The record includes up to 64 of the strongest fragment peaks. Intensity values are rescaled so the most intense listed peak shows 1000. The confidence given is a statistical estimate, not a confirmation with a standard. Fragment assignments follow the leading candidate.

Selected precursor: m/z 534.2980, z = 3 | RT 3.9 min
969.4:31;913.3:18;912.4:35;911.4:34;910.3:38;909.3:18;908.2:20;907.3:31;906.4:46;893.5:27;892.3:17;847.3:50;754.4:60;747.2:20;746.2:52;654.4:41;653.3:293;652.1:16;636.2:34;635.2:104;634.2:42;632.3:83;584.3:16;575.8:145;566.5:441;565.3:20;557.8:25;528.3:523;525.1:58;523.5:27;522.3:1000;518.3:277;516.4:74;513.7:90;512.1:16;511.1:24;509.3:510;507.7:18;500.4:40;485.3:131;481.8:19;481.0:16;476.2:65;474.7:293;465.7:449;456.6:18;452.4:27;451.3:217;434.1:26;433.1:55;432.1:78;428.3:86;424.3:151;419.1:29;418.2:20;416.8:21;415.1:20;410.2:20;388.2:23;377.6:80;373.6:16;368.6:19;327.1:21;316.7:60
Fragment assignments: 377.6 = y4++ | 419.1 = b1 | 424.3 = b5++ | 428.3 = y5++ | 451.3 = y1 | 452.4 = y1 iso1 | 465.7 = b6-H2O++ | 474.7 = b6++ | 485.3 = y6++ | 509.3 = b7-H2O++ | 518.3 = b7++ | 528.3 = parent-H2O+++ | 566.5 = y2 | 575.8 = b8++ | 632.3 = b3 | 635.2 = y3-H2O | 636.2 = y3-H2O iso1 | 653.3 = y3 | 654.4 = y3 iso1 | 746.2 = b4 | 747.2 = b4 iso1 | 754.4 = y4 | 847.3 = b5 | 969.4 = y6
Possible sequences: {"[iTRAQ8plex]-NNVNTTSDK[iTRAQ8plex]": "very high, 99%"}
Theoretical neutral mass: 1599.8678 Da; Source protein: Protein arginine N-methyltransferase 1 (HMT1, P38074); Taxon: Saccharomyces cerevisiae; Order not fixed by the main ion series: N2-V3

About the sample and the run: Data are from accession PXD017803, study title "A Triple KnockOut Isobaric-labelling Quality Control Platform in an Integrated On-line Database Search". Sample origin: Saccharomyces cerevisiae. Digestion protease: trypsin. Acquired with CID fragmentation. Expect fragment mass errors of up to 0.5 m/z.